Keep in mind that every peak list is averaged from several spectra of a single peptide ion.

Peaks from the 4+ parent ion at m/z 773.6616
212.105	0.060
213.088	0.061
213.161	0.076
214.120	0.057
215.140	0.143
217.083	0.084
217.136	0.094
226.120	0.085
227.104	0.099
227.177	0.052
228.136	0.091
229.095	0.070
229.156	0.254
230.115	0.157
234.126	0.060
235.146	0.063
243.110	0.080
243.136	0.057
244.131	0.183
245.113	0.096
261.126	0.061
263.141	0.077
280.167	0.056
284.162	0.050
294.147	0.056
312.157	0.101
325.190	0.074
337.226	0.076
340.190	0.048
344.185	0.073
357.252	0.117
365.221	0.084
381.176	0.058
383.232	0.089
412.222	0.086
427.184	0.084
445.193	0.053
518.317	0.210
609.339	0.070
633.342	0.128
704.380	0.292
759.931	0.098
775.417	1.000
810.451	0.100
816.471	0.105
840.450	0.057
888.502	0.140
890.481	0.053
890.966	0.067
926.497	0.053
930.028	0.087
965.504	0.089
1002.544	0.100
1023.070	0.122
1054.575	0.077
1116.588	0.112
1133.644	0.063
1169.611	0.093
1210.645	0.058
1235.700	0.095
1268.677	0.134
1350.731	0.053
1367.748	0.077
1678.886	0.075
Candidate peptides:
1. ESIDPIEAVRPAWLTPTVNNIAADLMVR | high, 90%
Chemical formula: C137H223N37O42S
Matched intensity: 38%
Residues whose order the peaks leave open: E1-S2, I3-D4, P5-T15, P16-V18, L25-R28
Peak annotations:
212.105	0.060 <?>
213.088	0.061 <?>
213.161	0.076 <?>
214.120	0.057 <?>
215.140	0.143 <?>
217.083	0.084 <b2>
217.136	0.094 <?>
226.120	0.085 <?>
227.104	0.099 <?>
227.177	0.052 <?>
228.136	0.091 <?>
229.095	0.070 <?>
229.156	0.254 <?>
230.115	0.157 <?>
234.126	0.060 <?>
235.146	0.063 <?>
243.110	0.080 <?>
243.136	0.057 <?>
244.131	0.183 <?>
245.113	0.096 <?>
261.126	0.061 <?>
263.141	0.077 <?>
280.167	0.056 <?>
284.162	0.050 <?>
294.147	0.056 <?>
312.157	0.101 <b3-H2O>
325.190	0.074 <?>
337.226	0.076 <?>
340.190	0.048 <int PIE>
344.185	0.073 <?>
357.252	0.117 <?>
365.221	0.084 <?>
381.176	0.058 <?>
383.232	0.089 <?>
412.222	0.086 <int PTVN>
427.184	0.084 <b4-H2O>
445.193	0.053 <b4>
518.317	0.210 <y4>
609.339	0.070 <?>
633.342	0.128 <y5>
704.380	0.292 <y6>
759.931	0.098 <?>
775.417	1.000 <y7>
810.451	0.100 <?>
816.471	0.105 <?>
840.450	0.057 <?>
888.502	0.140 <y8>
890.481	0.053 <?>
890.966	0.067 <?>
926.497	0.053 <?>
930.028	0.087 <?>
965.504	0.089 <?>
1002.544	0.100 <y9>
1023.070	0.122 <?>
1054.575	0.077 <?>
1116.588	0.112 <y10>
1133.644	0.063 <?>
1169.611	0.093 <?>
1210.645	0.058 <y22-NH3^2>
1235.700	0.095 <?>
1268.677	0.134 <?>
1350.731	0.053 <?>
1367.748	0.077 <?>
1678.886	0.075 <b15>

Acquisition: Species: Escherichia coli. Precursors were fragmented using HCD.